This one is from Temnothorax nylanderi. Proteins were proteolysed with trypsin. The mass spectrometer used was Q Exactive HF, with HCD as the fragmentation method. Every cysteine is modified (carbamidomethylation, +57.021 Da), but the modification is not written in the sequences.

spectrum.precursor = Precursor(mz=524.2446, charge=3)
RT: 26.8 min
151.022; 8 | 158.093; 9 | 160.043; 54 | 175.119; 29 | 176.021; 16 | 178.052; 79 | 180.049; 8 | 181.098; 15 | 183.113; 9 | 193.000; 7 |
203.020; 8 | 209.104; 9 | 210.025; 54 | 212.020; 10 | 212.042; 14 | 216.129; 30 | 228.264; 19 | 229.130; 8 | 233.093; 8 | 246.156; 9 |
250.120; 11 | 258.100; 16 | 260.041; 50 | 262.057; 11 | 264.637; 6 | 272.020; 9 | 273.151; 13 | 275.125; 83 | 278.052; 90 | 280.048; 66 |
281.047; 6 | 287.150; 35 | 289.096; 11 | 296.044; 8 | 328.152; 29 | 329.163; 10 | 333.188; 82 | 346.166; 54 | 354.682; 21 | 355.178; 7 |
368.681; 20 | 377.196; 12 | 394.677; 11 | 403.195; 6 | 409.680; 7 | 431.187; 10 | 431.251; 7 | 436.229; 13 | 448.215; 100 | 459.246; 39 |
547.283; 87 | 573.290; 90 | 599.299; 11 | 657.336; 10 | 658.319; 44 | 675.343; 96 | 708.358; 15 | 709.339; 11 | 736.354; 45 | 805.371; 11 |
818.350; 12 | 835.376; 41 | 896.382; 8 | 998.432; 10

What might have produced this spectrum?
#1 HHAINYCQVDSAR, very high

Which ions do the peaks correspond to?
{"y1": 175.119, "y2": 246.156, "y3": 333.188, "y4": 448.215, "y5": 547.283, "y6": 675.343, "y7": 835.376, "y8": 998.432, "b2": 275.125, "b3": 346.166, "b4": 459.246, "b5": 573.290, "b5++": 287.150, "b6": 736.354, "b6++": 368.681, "b7": 896.382, "y1-NH3": 158.093, "y2-NH3": 229.130, "y4-NH3": 431.187, "y6-H2O": 657.336, "y6-NH3": 658.319, "y7-NH3": 818.350, "y7-NH3++": 409.680, "b3-H2O": 328.152, "a4": 431.251, "a6": 708.358, "HA internal": 209.104, "CQ internal": 289.096, "HAIN internal": 436.229}

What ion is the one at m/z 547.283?
The ion y5 accounts for m/z 547.283: the last 5 residues (VDSAR), charge 1+.